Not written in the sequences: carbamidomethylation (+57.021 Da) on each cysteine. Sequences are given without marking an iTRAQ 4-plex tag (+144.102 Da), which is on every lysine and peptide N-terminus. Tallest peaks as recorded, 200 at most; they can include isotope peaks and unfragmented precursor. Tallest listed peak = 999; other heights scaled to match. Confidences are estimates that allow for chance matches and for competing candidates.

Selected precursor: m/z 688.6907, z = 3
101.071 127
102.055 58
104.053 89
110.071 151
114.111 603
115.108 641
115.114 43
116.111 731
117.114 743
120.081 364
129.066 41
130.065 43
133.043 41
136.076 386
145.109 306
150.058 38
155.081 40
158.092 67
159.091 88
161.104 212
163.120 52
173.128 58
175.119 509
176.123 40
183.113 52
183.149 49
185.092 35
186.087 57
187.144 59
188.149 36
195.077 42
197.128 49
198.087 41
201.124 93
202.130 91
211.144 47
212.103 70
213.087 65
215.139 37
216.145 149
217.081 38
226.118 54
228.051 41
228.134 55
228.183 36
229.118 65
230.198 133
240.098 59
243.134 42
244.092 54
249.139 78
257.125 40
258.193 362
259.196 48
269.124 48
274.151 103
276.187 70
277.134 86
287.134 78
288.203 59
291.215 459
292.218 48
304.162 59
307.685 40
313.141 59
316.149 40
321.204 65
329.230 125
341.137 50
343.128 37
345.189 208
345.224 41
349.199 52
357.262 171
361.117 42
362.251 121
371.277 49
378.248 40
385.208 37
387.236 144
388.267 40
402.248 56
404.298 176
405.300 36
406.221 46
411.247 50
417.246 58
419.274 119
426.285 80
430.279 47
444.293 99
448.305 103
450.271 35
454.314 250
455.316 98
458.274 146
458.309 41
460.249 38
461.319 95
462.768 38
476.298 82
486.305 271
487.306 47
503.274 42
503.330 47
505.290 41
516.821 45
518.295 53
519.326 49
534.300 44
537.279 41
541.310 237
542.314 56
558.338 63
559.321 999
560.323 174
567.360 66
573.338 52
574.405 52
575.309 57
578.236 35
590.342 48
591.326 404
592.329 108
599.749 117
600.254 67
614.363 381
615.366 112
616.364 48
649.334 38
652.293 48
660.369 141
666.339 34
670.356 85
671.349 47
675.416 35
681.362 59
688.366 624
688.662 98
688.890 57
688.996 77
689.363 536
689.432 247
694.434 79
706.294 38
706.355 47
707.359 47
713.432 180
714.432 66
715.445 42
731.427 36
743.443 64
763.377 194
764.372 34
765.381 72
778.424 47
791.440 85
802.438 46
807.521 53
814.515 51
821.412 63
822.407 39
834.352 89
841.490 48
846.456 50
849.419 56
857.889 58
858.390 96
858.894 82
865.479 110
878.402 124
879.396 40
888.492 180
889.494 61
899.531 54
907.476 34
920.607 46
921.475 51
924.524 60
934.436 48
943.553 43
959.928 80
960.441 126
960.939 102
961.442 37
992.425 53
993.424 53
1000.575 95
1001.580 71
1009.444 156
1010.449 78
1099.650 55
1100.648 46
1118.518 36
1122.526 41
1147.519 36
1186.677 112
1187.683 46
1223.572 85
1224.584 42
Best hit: ELVQVQTLMDNMTLER (0.99)
Mods: only the fixed ones; Chemical formula: C84[13C]3H150N23[15N]O29S2; Explained intensity: 31%; Bond coverage: 15 of 15; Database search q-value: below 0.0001; Neutral mass: 2063.050 Da; Order taken from the database: none
Peaks accounted for:
175.119: y_1+
304.162: y_2+
417.246: y_3+
518.295: y_4+
649.334: y_5+
763.377: y_6+
878.402: y_7+
1009.444: y_8+
1122.526: y_9+
1223.572: y_10+
274.151: b_1+
387.236: b_2+
486.305: b_3+
614.363: b_4+
713.432: b_5+
841.490: b_6+
158.092: y_1-NH3+
287.134: y_2-NH3+
992.425: y_8-NH3+
924.524: b_7-H2O+
458.309: a_3+
361.117: int(MDN)
101.071: immonium Q
102.055: immonium E
104.053: immonium M
145.109: tag ion
114.111: reporter ion
115.108: reporter ion
115.114: reporter ion
116.111: reporter ion
117.114: reporter ion
176.123: y_1+ 13C
487.306: b_3+ 13C
615.366: b_4+ 13C
616.364: b_4+ 13C2
714.432: b_5+ 13C
993.424: y_8-NH3+ 13C
1010.449: y_8+ 13C
1224.584: y_10+ 13C

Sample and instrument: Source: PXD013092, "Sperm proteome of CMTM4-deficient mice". organism=Mus musculus. Conditions of this sample: material: sperm; itraq mix: Cmtm4 knockout and wild type. Proteins were subjected to digestion with trypsin. Mass spectrometer: Q Exactive.